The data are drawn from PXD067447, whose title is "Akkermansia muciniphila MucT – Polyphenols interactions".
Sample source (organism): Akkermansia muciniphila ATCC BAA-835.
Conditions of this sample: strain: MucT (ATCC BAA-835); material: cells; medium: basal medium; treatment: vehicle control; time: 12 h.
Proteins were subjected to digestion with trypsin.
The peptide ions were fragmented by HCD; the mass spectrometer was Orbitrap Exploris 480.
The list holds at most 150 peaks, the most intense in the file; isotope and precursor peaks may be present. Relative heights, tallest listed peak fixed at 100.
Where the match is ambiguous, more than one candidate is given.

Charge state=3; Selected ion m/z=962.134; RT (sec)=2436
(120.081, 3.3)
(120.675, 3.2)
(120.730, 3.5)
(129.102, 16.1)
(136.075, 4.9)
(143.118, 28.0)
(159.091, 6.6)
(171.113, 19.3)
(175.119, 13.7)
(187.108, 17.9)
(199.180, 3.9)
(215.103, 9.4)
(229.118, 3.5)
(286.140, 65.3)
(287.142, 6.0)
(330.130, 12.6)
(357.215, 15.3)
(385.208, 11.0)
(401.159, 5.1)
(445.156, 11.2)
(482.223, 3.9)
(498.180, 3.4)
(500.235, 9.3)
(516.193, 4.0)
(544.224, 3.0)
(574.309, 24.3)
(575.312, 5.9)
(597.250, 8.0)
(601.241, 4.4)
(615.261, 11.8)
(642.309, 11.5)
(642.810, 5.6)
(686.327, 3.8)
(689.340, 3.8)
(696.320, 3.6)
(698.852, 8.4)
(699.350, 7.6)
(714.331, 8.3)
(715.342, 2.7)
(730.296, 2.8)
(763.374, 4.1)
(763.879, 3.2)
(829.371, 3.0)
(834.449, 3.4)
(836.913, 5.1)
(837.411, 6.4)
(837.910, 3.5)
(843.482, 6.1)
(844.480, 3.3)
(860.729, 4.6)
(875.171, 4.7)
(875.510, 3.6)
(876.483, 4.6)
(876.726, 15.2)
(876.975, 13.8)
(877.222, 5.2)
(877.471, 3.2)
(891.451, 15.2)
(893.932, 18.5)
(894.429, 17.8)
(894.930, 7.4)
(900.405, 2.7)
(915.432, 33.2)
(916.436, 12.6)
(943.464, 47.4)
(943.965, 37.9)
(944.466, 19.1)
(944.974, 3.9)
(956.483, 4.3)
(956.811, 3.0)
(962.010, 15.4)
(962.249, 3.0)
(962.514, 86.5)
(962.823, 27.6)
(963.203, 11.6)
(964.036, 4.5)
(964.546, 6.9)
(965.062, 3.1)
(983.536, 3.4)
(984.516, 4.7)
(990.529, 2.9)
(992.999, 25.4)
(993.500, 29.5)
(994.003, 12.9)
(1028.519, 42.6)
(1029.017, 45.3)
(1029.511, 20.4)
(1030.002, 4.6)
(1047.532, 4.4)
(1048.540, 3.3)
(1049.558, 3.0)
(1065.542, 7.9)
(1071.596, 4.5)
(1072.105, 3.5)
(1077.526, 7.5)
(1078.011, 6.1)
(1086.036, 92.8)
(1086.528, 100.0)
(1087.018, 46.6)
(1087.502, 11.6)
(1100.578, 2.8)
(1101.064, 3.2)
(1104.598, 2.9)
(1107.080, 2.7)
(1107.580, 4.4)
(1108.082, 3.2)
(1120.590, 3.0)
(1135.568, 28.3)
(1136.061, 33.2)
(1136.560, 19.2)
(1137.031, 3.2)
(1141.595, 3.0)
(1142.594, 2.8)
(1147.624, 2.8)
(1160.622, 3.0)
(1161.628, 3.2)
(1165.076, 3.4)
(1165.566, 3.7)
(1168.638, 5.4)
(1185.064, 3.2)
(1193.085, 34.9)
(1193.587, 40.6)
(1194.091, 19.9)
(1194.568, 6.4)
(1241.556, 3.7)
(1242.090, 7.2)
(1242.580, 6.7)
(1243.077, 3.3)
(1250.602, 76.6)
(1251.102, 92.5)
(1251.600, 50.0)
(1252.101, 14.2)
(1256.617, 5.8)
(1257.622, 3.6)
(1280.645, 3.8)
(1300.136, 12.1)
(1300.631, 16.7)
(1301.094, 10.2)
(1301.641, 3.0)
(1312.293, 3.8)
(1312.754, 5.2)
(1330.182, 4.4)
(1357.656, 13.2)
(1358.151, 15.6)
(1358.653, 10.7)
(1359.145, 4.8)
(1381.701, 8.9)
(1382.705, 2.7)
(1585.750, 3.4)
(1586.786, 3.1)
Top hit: GLDVDDVDAVVNFELPRDPEDYVHR (99%)
Mods: none; Intensity explained: 67%; Backbone bonds with an ion: 18 of 24; Protein's organism: Akkermansia muciniphila; Residues the ladder does not order: G1-L2, P16-D18, P19-E20, Y22-H24
Marked peaks: y1 = 175.119 | y4 = 574.309 | y5 = 689.340 | y7 = 915.432 | y10²⁺ = 642.309 | y11²⁺ = 698.852 | y12²⁺ = 763.374 | y13²⁺ = 836.913 | y14²⁺ = 893.932 | y15²⁺ = 943.464 | y16²⁺ = 992.999 | y17²⁺ = 1028.519 | y18²⁺ = 1086.036 | y19²⁺ = 1135.568 | y20²⁺ = 1193.085 | y21²⁺ = 1250.602 | y22²⁺ = 1300.136 | y23²⁺ = 1357.656 | b2 = 171.113 | b3 = 286.140 | b4 = 385.208 | b5 = 500.235 | b6 = 615.261 | b7 = 714.331 | b8 = 829.371 | b9 = 900.405 | y18-NH3²⁺ = 1077.526 | y21-NH3²⁺ = 1242.090 | b5-H2O = 482.223 | b6-H2O = 597.250 | b7-H2O = 696.320 | b12-H2O = 1194.568 | a2 = 143.118 | a4 = 357.215 | internal-DV-CO = 187.108 | internal-DV = 215.103 | internal-LD = 229.118 | internal-DVD = 330.130 | internal-DVDD = 445.156 | immonium F = 120.081 | immonium Y = 136.075 | b3 M+1 = 287.142 | y4 M+1 = 575.312 | y10²⁺ M+1 = 642.810 | y11²⁺ M+1 = 699.350 | y12²⁺ M+1 = 763.879 | y13²⁺ M+1 = 837.411 | y13²⁺ M+2 = 837.910 | y14²⁺ M+1 = 894.429 | y14²⁺ M+2 = 894.930 | y7 M+1 = 916.436 | y15²⁺ M+1 = 943.965 | y15²⁺ M+2 = 944.466 | y15²⁺ M+3 = 944.974 | y16²⁺ M+1 = 993.500 | y16²⁺ M+2 = 994.003 | y17²⁺ M+1 = 1029.017 | y17²⁺ M+2 = 1029.511 | y19²⁺ M+1 = 1136.061 | y19²⁺ M+2 = 1136.560 | y20²⁺ M+1 = 1193.587 | y20²⁺ M+2 = 1194.091 | y21²⁺ M+1 = 1251.102 | y21²⁺ M+2 = 1251.600 | y21²⁺ M+3 = 1252.101 | y22²⁺ M+1 = 1300.631 | y23²⁺ M+1 = 1358.151 | y23²⁺ M+2 = 1358.653 | y23²⁺ M+3 = 1359.145